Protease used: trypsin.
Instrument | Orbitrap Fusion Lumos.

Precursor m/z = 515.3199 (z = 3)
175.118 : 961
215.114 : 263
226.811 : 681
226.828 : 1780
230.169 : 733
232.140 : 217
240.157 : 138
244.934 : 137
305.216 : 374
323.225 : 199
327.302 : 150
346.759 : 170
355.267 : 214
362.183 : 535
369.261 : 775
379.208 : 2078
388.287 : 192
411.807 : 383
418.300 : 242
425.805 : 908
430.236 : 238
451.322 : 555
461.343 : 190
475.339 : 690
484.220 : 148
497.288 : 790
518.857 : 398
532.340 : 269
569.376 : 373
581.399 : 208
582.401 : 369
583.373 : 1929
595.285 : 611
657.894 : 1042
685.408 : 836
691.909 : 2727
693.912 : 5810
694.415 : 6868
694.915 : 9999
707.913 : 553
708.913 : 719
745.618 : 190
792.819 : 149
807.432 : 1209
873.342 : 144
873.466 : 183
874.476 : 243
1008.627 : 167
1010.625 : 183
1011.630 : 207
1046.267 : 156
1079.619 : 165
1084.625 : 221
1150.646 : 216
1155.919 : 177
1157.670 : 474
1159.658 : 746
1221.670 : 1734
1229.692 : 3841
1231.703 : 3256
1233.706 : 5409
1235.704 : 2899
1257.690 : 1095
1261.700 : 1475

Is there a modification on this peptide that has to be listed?
Yes (a TMTpro tag on the N-terminus and a TMTpro tag on K1).

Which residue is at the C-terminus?
That is arginine (R).

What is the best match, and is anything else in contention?
(tmtpro)-K(tmtpro)IVSEFGR
Confidence: 0.99

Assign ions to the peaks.
175.12 = y1, 215.11 = y2-NH3, 232.14 = y2, 305.22 = intact tag, 362.18 = y3-NH3, 369.26 = b1++, 379.21 = y3, 425.81 = b2++, 475.34 = b3++, 518.86 = b4++, 583.37 = b5++, 595.29 = y5, 807.43 = y7

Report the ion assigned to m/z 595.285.
The ion y5 accounts for m/z 595.285: the last 5 residues (SEFGR), charge 1+.

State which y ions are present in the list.
y1, y2, y3, y5 and y7.

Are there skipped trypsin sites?
1 missed, following K1.